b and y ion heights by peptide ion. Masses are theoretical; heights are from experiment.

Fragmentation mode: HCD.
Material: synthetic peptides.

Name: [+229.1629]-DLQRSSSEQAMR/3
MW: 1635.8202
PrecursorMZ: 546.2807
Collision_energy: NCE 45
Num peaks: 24
175.119 100 y1
306.159 12 y2
345.197 95 b1
361.169 1 y6^2
371.724 11 b4^2
377.197 22 y3
415.240 3 b5^2
458.281 56 b2
458.756 3 b6^2
502.272 15 b7^2
505.255 38 y4
526.251 3 y9^2
566.793 66 b8^2
586.340 34 b3
590.280 4 y10^2
630.823 54 b9^2
634.298 17 y5
646.822 35 y11^2
666.341 9 b10^2
721.330 24 y6
731.862 4 b11^2
808.362 20 y7
895.394 31 y8
1132.580 3 b8

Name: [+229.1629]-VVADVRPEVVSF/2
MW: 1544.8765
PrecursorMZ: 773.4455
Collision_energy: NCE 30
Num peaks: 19
166.086 2 y1
253.118 7 y2
329.239 29 b1
352.187 1 y3
428.307 12 b2
435.274 10 b6^2
499.344 5 b3
548.322 10 b8^2
597.856 7 b9^2
614.371 100 b4
647.390 13 b10^2
690.906 10 b11^2
713.440 3 b5
833.452 1 y7
869.541 2 b6
932.520 55 y8
1047.547 1 y9
1118.584 3 y10
1217.652 8 y11

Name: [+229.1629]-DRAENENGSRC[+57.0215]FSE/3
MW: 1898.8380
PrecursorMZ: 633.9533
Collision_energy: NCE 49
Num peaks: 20
148.060 87 y1
235.092 69 y2
251.153 72 b2^2
286.671 11 b3^2
345.197 100 b1
351.193 41 b4^2
408.214 54 b5^2
472.735 62 b6^2
501.298 10 b2
529.757 66 b7^2
558.268 62 b8^2
601.784 36 b9^2
698.293 13 y5
701.378 18 b4
815.421 11 b5
842.346 30 y7
944.464 10 b6
956.389 28 y8
1199.475 8 y10
1202.560 13 b9

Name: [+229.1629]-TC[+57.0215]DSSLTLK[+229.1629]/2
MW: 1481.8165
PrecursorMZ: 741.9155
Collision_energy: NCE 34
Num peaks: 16
331.218 28 b1
376.276 72 y1
489.360 28 y2
491.249 10 b2
590.407 38 y3
606.275 100 b3
693.307 14 b4
703.492 13 y4
780.340 24 b5
790.524 16 y5
877.556 63 y6
893.424 21 b6
992.583 11 y7
994.471 24 b7
1107.555 20 b8
1152.613 22 y8